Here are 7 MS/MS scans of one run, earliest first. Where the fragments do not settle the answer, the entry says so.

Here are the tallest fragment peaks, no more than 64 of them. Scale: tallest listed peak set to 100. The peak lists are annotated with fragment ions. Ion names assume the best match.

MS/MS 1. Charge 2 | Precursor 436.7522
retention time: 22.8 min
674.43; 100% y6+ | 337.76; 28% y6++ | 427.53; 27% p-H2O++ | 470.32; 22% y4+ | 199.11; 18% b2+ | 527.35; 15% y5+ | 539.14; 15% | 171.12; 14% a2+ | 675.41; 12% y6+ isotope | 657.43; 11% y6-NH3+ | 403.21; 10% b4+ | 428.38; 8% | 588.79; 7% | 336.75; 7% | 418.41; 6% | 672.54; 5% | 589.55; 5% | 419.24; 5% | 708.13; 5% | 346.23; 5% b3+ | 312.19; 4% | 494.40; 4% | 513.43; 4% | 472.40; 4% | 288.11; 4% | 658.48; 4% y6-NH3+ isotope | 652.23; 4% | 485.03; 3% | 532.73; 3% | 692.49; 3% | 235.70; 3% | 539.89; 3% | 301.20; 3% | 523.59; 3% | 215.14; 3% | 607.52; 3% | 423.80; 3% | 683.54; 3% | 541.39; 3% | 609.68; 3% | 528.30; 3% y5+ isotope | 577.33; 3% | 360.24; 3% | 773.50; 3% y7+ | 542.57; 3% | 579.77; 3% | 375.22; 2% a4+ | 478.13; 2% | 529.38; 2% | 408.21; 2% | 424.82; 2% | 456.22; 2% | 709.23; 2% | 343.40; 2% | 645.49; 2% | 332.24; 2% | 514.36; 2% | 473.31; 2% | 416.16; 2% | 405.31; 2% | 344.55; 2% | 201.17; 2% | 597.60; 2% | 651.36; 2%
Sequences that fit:
  VVFGPTPR: 95%
Mods: none
Calculated mass: 871.4916 Da
Explained intensity: 61%
Backbone bonds with an ion: 4 of 7
Specificity: one end was not made by the enzyme

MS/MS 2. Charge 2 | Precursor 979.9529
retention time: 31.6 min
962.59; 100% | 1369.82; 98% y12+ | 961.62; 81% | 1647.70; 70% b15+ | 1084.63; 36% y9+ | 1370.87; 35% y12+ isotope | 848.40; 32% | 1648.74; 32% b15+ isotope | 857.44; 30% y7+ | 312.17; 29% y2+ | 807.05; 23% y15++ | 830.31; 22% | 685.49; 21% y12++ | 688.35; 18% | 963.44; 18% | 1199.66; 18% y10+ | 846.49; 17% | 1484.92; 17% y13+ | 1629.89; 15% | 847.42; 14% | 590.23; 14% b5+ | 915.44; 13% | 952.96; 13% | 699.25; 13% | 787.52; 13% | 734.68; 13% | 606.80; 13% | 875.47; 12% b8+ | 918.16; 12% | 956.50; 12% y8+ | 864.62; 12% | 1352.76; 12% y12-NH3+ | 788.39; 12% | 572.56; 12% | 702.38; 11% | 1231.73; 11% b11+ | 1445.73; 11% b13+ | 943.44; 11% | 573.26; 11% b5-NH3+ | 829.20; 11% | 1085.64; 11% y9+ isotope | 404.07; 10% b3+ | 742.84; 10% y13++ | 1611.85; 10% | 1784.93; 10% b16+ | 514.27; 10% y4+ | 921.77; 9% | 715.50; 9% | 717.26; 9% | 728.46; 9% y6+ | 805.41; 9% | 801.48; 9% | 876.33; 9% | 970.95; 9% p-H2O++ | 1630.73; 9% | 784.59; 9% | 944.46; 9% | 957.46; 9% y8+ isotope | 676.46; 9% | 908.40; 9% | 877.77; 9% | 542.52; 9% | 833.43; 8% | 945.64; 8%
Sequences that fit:
  WC[Carbamidomethyl]GAN[Deamidated]GIDKVETLSDHR: 99%
Mods: carbamidomethylation on C2 and deamidation on N5
Calculated mass: 1957.8952 Da
Explained intensity: 48%
Backbone bonds with an ion: 12 of 16

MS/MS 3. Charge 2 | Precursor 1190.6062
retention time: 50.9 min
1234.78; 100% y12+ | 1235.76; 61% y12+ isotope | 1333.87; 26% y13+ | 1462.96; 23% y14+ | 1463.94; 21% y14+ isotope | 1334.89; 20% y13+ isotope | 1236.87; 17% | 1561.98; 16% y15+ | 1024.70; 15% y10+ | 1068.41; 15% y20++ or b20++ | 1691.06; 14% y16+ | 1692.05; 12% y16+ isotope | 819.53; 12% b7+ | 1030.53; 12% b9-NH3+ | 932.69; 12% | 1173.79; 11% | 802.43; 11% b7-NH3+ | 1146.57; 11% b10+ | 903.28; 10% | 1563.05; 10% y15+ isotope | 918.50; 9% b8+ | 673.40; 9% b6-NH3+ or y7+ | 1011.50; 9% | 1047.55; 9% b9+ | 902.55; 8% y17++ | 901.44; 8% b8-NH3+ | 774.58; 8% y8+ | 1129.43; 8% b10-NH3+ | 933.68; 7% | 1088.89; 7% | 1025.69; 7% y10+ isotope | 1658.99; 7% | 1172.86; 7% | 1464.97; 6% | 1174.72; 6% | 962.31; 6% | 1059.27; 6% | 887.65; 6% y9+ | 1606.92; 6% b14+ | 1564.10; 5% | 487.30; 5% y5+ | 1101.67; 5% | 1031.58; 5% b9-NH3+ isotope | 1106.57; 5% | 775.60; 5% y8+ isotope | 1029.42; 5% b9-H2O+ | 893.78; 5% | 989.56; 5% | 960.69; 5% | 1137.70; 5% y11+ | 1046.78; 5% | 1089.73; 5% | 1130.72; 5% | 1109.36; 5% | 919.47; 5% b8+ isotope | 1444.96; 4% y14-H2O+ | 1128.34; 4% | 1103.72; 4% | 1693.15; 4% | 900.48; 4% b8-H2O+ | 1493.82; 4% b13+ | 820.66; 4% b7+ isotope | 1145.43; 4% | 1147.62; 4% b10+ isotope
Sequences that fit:
  NMSEDIEVEVPIHLTGEAIGVK: 99%
Mods: none
Calculated mass: 2379.1992 Da
Explained intensity: 74%
Backbone bonds with an ion: 11 of 21
Specificity: one end was not made by the enzyme

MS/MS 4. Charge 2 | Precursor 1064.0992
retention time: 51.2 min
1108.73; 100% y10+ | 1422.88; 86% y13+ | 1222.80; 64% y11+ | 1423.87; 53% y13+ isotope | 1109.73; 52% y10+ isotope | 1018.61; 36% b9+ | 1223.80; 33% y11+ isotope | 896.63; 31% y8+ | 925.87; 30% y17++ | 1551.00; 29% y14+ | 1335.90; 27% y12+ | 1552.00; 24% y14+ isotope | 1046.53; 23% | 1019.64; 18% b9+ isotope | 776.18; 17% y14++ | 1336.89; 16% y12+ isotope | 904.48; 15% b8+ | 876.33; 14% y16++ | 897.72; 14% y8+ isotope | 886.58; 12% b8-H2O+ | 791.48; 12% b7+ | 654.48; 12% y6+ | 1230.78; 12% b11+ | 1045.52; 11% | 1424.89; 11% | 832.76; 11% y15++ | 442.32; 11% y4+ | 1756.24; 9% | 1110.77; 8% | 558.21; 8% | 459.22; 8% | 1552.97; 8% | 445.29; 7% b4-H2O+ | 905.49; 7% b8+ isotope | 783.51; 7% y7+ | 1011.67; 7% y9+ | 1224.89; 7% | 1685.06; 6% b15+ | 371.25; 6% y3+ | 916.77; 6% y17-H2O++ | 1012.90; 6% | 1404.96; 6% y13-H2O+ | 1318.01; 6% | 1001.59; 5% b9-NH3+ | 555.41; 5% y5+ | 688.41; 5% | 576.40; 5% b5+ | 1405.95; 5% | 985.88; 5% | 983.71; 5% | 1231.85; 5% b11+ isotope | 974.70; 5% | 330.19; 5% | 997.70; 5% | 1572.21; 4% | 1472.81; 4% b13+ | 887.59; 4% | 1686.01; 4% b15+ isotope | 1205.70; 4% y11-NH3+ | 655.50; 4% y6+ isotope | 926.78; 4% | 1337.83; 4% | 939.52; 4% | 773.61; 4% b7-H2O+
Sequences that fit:
  FEVSIKSLNPDLEVIAPVR selected as M+1: 99%
Mods: none
Calculated mass: 2125.1783 Da
Explained intensity: 84%
Backbone bonds with an ion: 15 of 18

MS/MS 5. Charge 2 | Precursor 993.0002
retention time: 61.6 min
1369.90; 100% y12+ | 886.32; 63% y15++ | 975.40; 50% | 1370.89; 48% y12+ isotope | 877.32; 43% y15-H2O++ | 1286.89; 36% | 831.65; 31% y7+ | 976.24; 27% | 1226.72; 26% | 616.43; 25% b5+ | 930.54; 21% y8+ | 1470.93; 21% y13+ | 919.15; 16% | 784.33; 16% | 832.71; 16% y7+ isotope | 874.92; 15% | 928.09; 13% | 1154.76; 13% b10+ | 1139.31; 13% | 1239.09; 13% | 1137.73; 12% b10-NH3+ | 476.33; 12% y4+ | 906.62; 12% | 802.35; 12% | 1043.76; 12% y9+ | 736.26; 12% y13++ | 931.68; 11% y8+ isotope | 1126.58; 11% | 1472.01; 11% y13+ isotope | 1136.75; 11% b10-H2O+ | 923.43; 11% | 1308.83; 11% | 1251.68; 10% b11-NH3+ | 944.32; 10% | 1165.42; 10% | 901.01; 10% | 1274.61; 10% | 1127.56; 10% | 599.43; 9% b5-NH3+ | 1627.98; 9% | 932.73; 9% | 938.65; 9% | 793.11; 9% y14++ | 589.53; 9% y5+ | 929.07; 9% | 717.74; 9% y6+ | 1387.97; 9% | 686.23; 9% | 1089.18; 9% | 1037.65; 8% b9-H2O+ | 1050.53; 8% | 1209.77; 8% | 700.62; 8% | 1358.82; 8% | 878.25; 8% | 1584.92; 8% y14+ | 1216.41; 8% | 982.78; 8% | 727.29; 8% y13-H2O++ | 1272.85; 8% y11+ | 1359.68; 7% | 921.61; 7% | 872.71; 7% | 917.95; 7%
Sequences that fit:
  DVWNTPNN[Deamidated]IVNQLSELK: 65%
  DVWNTPN[Deamidated]NIVNQLSELK: 35%
Too few site-determining ions to place the modification firmly.

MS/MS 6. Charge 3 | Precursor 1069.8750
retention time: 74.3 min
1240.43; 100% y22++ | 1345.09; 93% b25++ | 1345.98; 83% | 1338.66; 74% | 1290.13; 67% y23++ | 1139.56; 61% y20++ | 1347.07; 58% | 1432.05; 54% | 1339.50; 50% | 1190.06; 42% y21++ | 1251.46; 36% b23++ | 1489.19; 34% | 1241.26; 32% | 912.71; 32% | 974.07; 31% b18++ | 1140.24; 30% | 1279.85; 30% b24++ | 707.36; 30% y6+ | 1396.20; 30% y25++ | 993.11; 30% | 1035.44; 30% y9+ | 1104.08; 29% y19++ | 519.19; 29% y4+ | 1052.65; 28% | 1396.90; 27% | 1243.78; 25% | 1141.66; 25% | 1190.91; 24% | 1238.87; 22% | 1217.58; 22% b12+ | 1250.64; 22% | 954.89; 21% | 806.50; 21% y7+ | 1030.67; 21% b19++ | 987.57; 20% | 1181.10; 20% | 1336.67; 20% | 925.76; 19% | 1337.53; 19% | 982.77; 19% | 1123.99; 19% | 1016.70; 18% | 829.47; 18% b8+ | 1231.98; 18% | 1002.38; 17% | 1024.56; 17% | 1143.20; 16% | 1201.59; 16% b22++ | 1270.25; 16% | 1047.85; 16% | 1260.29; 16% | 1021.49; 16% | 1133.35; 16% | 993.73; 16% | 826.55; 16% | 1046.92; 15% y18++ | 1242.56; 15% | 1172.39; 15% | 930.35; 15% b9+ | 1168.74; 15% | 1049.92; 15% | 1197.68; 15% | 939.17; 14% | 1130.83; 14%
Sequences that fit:
  GMDIVIVTTAN[Deamidated]TDEEARELLTQVGMPFQK: 75%
  other: 25%

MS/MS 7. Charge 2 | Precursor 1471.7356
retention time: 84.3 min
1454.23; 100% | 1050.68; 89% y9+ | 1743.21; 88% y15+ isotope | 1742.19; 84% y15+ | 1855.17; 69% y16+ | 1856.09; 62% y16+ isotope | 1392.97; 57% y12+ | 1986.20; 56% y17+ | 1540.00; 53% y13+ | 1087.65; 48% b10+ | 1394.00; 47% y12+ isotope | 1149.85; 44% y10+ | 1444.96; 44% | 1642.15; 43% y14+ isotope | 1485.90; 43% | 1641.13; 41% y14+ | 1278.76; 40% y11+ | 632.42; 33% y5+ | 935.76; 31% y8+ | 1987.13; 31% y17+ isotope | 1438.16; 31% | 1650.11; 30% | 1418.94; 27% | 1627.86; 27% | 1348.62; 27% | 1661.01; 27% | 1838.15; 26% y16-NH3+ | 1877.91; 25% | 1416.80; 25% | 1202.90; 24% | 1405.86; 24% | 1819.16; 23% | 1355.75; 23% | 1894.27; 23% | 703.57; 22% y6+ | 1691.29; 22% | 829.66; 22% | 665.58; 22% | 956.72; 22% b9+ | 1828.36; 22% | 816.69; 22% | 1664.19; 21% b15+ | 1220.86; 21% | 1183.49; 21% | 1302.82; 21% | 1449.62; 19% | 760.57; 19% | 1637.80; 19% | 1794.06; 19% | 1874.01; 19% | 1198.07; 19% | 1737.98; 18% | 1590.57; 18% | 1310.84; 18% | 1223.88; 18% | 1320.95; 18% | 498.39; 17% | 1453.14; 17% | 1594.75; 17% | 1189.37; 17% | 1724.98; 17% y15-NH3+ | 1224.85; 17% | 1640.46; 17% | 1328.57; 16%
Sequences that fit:
  LVEVQQTSAMLTTFNEVDMTAVMNLR selected as M+1: 90%
Mods: none
Calculated mass: 2940.4395 Da
Explained intensity: 50%
Backbone bonds with an ion: 12 of 25

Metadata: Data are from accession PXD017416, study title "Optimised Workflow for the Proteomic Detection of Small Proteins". The sample analysed here came from Bacillus subtilis subsp. subtilis str. 168. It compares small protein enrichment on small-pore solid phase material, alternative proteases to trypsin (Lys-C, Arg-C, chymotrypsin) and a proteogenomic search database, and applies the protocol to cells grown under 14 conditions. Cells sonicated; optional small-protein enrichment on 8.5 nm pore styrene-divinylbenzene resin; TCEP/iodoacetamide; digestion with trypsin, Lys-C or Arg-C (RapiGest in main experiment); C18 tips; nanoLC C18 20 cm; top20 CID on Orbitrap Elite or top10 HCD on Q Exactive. Cleaved with trypsin. Fragmentation = CID. Fragment m/z values are accurate only to about 0.5.